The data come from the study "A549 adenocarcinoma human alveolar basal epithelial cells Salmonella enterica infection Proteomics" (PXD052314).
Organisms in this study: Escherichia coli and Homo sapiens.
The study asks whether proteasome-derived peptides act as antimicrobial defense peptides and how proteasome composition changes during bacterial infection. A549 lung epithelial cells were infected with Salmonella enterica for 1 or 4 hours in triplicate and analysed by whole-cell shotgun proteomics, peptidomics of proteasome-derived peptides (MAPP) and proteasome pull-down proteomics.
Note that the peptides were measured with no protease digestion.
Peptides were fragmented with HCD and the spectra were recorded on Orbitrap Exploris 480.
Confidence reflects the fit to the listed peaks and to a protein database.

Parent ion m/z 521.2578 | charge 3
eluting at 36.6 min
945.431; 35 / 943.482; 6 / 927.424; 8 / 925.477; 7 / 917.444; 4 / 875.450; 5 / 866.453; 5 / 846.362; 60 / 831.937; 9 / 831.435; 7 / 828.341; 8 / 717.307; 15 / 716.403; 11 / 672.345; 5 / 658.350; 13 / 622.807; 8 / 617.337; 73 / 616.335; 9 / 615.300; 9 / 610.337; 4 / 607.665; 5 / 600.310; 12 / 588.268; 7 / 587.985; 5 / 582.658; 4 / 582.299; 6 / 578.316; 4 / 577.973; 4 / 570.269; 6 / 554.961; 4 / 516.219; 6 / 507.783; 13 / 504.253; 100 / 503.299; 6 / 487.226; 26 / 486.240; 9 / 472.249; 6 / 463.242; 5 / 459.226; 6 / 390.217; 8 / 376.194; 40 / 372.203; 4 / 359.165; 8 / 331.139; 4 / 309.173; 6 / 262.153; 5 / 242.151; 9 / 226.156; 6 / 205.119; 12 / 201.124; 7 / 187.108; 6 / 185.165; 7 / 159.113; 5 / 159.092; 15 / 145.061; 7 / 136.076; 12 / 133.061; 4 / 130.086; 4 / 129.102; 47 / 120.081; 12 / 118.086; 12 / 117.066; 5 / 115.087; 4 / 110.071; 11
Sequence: SGWKEEEVLQSRN
Assignment confidence: 99%
Calculated monoisotopic mass: 1560.7532 Da | Error: -1.1 ppm | Matched intensity: 57% | Protein: ETS-related transcription factor Elf-3 (ELF3, P78545) | Location: 359-371 | Order not shown by the fragments: S1-G2, K4-E5, S11-R12
Ion assignments: 117.066 a2; 133.061 y1; 145.061 b2; 159.092 imm W; 242.151 internal-LQ; 309.173 y5^2; 331.139 b3; 359.165 b6^2; 372.203 internal-GWK; 376.194 y3; 486.240 y4-H2O; 487.226 y4-NH3; 504.253 y4; 570.269 b5-H2O; 588.268 b5; 600.310 y5-NH3; 617.337 y5; 716.403 y6; 828.341 b7-H2O; 846.362 b7; 927.424 b8-H2O; 945.431 b8